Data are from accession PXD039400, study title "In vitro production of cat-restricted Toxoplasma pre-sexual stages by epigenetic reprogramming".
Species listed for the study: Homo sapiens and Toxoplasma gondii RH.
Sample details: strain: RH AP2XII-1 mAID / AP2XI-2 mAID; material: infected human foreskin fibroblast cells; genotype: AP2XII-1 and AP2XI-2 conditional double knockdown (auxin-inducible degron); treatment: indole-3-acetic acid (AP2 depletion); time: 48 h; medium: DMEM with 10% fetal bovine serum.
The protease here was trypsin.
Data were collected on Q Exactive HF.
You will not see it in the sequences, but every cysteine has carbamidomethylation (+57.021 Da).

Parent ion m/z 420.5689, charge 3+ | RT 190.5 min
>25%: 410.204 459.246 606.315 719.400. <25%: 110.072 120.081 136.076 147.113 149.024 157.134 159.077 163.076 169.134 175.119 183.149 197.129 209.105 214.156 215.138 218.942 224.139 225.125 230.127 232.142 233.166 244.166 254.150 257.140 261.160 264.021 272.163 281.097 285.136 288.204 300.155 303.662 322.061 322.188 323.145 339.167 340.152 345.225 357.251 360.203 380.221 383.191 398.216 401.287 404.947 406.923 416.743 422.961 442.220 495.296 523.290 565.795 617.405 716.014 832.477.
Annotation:
y1: 175.12
y2: 322.19
y3: 459.25
y3++: 230.13
y4: 606.32
y4++: 303.66
y5: 719.40
y5++: 360.20
y6: 832.48
y6++: 416.74
y3-NH3: 442.22
b2-H2O: 224.14
b2-NH3: 225.13
b3-H2O: 339.17
b3-NH3: 340.15
b4-H2O: 410.20
b5-H2O: 523.29
a2: 214.16
int. LF-CO: 233.17
int. FH-CO: 257.14
int. LF: 261.16
int. FH: 285.14
int. IDA: 300.16
int. LFH: 398.22
immonium H: 110.07
immonium F: 120.08
What it could be: {"QIDALLFHFR": 0.99}
Mods: none
Elemental formula: C60H90N16O14
Precursor error: +2.1 ppm
Explained intensity: 78%
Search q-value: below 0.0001
Source protein: Adaptin n terminal region domain-containing protein (BN1205_052500, V5B2N2)
Residues: 663-672
Neutral mass: 1258.685 Da
Order not fixed by the main ion series: Q1-A4